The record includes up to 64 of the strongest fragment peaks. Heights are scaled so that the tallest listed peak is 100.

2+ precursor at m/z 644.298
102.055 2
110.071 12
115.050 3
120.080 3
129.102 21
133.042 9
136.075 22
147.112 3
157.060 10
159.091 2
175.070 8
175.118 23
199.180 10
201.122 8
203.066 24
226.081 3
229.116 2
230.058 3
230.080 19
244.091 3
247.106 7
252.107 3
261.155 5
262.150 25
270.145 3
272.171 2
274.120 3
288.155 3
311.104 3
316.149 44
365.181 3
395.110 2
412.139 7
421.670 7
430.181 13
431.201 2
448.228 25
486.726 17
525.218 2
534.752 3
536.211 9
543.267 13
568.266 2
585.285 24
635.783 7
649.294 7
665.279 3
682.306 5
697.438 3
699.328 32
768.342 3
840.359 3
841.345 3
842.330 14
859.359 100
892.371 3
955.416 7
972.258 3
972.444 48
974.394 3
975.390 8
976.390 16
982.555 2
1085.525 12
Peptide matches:
1) SDLLC[Carbamidomethyl]NHWSR (very strong)
Modified residues: carbamidomethylation on C5; Molecular formula: C54H82N18O17S; Explained intensity: 73%; Observed mass: 1286.581 Da; Residues the ladder does not order: S1-D2
Fragment ions:
110.071	imm H
133.042	imm C(cam)
159.091	imm W
175.070	a2
175.118	y1
201.122	DL-CO internal
203.066	b2
229.116	DL internal
252.107	NH internal
262.150	y2
274.120	LC[Carbamidomethyl] internal
288.155	a3
316.149	b3
412.139	C[Carbamidomethyl]NH internal
421.670	y6-NH3++
430.181	y6++
431.201	y3-NH3
448.228	y3
486.726	y7++
525.218	LC[Carbamidomethyl]NH internal
534.752	y8-NH3++
543.267	y8++
568.266	y4-NH3
585.285	y4
635.783	parent-NH3++
682.306	y5-NH3
699.328	y5
840.359	b7
841.345	y6-H2O
842.330	y6-NH3
859.359	y6
955.416	y7-NH3
972.444	y7
1085.525	y8

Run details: Organism of origin: Mytilus edulis. The sample: material: digestive gland mitochondria; extract: phosphoprotein enrichment; treatment: hypoxia-reoxygenation (10 min anoxia, 15 min reoxygenation). Digested with trypsin. Recorded on Q Exactive.